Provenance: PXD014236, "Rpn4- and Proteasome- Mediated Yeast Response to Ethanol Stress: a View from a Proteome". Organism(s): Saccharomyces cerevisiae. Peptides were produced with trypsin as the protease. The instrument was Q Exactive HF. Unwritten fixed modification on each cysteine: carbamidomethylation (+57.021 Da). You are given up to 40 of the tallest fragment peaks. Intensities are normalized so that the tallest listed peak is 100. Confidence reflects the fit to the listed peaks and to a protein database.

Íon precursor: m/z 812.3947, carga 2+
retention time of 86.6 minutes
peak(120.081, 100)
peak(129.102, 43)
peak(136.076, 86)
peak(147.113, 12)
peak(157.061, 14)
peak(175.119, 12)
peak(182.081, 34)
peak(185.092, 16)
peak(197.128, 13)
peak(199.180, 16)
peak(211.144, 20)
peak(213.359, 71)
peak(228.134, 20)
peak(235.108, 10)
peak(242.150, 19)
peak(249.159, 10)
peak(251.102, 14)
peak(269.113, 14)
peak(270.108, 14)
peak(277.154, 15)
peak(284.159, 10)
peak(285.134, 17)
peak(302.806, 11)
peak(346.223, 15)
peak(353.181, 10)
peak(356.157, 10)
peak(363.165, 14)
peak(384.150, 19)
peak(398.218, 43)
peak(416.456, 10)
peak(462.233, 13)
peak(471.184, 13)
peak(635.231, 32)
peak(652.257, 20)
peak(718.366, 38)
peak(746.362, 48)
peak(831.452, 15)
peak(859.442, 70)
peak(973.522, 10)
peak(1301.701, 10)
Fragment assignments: 182.081 is y1 +Y; 269.113 is y2 +S; 652.257 is y6; 235.108 is b2 +FS; 363.165 is b3 +Q; 462.233 is b4 +V; 746.362 is b6 +FH; 859.442 is b7 +L; 251.102 is y2-H2O; 635.231 is y6-NH3; 718.366 is a6; 831.452 is a7; 211.144 is internal IP; 228.134 is internal QV; 270.108 is internal PDG; 285.134 is internal FH; 384.150 is internal PDGN; 398.218 is internal FHL; 471.184 is internal PDGNS; 120.081 is Imm-F; 136.076 is Imm-Y
Call: FSQVFHLIPDGNSY
Confidence: 99%
Not ruled out: -
Modifications: none; Calculated mass: 1622.7729 Da; Intensity explained: 67%; Backbone bonds with an ion: 8 of 13; Protein: Nuclear transport factor 2 (NTF2, P33331); Position in protein: 99-112